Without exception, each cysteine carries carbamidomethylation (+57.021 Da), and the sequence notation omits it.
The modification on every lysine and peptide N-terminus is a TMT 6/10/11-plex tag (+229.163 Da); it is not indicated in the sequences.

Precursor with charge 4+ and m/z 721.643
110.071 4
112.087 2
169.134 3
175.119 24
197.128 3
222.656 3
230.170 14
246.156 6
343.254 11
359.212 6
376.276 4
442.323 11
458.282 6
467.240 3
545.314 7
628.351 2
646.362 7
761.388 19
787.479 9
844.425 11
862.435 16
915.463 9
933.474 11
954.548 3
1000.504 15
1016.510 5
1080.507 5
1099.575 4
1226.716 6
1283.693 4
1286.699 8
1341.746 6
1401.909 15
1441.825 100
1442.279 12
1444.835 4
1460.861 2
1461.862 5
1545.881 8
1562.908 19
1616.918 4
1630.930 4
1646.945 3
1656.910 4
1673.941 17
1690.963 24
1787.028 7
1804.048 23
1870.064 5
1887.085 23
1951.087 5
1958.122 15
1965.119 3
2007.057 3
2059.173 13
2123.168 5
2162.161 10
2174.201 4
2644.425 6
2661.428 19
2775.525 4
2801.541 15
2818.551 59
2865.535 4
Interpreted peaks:
y1 175.119
y3^2 222.656
y6 787.479
y10 1461.862
y11 1562.908
y12 1690.963
y13 1804.048
y14 1951.087
y16 2123.168
b1 359.212
b2 458.282
b3 545.314
b4 646.362
b5 761.388
b6 862.435
b7 933.474
b8 1080.507
y10-17 1444.835
y11-17 1545.881
y12-17 1673.941
y13-17 1787.028
y14-64 1887.085
y15-64 1958.122
y16-64 2059.173
y17-64 2174.201
b4-18 628.351
b6-18 844.425
b7-18 915.463
b8-64 1016.510
precursor^2 1442.279
imm. R-17 112.087
cleaved tag 230.170
Leading candidate: EVSTN[Deamidated]TAM[Oxidation]IQTSKTEITELRR, probability 99%
Monoisotopic mass: 2882.5425 Da
Matched intensity: 49%
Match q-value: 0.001
Protein match: Keratin, type I cytoskeletal 13 (KRT13, P13646)
Residues: 306-326
Observed mass: 2882.543 Da

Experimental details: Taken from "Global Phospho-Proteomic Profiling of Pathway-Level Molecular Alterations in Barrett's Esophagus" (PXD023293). The sample was sourced from Homo sapiens. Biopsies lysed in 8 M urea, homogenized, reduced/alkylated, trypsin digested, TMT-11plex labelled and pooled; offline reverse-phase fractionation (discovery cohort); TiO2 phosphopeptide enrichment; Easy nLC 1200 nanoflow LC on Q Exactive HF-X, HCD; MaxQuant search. Sample conditions: material: esophageal biopsy; multiplexed: Barrett's esophagus, paired adjacent normal and non-Barrett's control biopsies. The proteins were cleaved with trypsin. The mass spectrometer was Q Exactive HF-X. Charge deconvolution was applied to those fragments whose charge was readable.